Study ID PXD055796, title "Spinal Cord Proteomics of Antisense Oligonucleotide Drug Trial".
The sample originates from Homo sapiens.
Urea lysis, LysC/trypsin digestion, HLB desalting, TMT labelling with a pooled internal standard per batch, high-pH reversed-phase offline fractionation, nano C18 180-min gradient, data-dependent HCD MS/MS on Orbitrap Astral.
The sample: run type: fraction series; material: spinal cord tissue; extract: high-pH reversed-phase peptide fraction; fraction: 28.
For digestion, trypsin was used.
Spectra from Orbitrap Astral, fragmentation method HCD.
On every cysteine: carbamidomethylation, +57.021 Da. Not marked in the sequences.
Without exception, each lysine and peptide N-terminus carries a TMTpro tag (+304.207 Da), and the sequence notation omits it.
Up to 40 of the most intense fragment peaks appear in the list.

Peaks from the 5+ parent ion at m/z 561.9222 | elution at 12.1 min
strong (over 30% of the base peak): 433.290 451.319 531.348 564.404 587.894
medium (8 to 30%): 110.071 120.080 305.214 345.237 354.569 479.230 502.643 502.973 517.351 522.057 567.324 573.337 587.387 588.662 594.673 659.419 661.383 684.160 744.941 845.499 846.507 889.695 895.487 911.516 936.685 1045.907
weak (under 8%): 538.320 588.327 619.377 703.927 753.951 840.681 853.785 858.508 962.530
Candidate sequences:
1) AGKPVICATQM(+15.99)LESMIK, 85%
2) AGKPVICATQMLESM(+15.99)IK, 5%
Localization is not certain.
Modifications: oxidation on M11; Elemental formula: C104[13C]21H216N24[15N]6O34S3; Calculated mass: 2804.5784 Da; Precursor error: -1.3 ppm; Explained intensity: 53%; Backbone bonds with an ion: 7 of 16; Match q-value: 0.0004; Source protein: Pyruvate kinase PKM (PKM, P14618)
Fragment matches under the best match: [(305.214, "tag ion"), (433.290, "b3^2"), (451.319, "y1"), (531.348, "b5^2"), (564.404, "y2"), (587.387, "int GKP"), (587.894, "b6^2"), (744.941, "b9-H2O^2"), (753.951, "b9^2"), (911.516, "y5")]